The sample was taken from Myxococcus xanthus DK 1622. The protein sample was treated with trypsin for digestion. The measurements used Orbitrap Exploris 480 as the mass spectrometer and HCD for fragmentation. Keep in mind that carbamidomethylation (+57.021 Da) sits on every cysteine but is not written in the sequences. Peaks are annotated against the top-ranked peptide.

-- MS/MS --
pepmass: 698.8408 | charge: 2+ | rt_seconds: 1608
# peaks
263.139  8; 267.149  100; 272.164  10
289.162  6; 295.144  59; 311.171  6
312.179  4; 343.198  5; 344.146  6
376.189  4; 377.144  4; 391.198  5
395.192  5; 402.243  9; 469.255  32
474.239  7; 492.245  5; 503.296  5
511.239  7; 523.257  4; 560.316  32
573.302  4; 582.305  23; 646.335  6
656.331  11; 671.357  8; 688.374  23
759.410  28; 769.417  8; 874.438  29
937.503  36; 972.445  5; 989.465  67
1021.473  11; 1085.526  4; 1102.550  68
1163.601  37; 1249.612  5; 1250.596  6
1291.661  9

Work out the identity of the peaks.
267.149 a2, 289.162 y2, 295.144 b2, 344.146 internal LDD, 376.189 internal FLD, 402.243 y3, 503.296 y4, 523.257 b4, 560.316 y5, 688.374 y6, 759.410 y7, 874.438 y8, 972.445 y9-NH3, 989.465 y9, 1085.526 y10-NH3, 1102.550 y10, 1249.612 y11

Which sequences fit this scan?
1. FFLDDAQGTLNR: 90%